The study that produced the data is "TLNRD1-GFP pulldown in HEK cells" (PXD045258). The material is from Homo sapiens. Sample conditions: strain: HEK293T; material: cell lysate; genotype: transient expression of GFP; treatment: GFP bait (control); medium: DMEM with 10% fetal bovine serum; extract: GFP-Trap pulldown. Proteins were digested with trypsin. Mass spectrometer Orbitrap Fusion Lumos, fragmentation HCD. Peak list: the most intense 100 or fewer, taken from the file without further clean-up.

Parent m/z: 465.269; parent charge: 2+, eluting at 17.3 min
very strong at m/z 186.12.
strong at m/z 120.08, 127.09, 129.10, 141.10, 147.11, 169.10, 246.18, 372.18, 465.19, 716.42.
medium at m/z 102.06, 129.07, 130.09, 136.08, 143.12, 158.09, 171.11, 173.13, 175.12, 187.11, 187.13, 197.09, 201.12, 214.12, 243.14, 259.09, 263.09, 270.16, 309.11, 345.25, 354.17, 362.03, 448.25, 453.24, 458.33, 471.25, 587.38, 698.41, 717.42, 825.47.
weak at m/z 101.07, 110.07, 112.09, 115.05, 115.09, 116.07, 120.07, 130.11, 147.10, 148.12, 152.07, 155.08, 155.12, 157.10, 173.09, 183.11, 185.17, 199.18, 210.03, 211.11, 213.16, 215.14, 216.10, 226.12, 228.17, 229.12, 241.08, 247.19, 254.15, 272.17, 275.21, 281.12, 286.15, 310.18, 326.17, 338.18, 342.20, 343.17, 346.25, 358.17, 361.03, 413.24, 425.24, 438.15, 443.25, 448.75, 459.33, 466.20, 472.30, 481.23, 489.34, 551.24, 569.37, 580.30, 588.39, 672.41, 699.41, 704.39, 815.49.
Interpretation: NVEEIVVK 99%
PTMs: none; Formula: C41H72N10O14; Theoretical neutral mass: 928.5229 Da; Bonds covered: 7 of 7
Fragment matches: E immonium 102.06, y1-H2O 129.10, y1-NH3 130.09, y1-H2O iso1 130.11, y1 147.11, y1 iso1 148.12, a2 186.12, a2 iso1 187.13, b2-NH3 197.09, b2 214.12, y2-H2O 228.17, y2 246.18, y2 iso1 247.19, internal EIV 342.20, b3 343.17, y3 345.25, y3 iso1 346.25, internal EEI-H2O 354.17, internal VEE 358.17, internal EEI 372.18, y4 458.33, internal VEEI 471.25, y5-H2O 569.37, y5 587.38, y6-H2O 698.41, y6 716.42, y6 iso1 717.42, y7 815.49